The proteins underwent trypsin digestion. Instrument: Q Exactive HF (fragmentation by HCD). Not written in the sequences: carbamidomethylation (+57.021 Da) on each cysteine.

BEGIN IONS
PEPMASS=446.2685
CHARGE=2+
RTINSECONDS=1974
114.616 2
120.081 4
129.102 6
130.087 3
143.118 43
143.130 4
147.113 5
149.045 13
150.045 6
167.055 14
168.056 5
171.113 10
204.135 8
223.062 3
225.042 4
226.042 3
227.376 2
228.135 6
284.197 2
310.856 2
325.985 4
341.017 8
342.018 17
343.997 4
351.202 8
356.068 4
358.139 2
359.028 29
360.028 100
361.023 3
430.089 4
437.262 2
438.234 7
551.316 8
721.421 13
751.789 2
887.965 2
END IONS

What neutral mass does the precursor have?
The calculation (m/z − 1.00728) × 2 returns 890.522 Da.

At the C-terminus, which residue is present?
Lysine, symbol K.

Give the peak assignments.
y1 +K at 147.113; y2 +G at 204.135; y3 +F at 351.202; y4 +S at 438.234; y5 +L at 551.316; y7 +GL at 721.421; b2 +GL at 171.113; b3 +G at 228.135; y1-H2O at 129.102; y1-NH3 at 130.087; a2 at 143.118; precursor-H2O^2+ at 437.262; int(LGL) at 284.197; imm(F) at 120.081

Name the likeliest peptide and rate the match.
1) GLGLLSFGK, 99%

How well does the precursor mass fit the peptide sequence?
Calculated m/z 446.2686 implies an error of -0.1 ppm.

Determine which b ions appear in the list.
b2 and b3.

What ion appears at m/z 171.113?
m/z 171.113 is labelled b2, which refers to the first 2 residues (GL), charge 1+.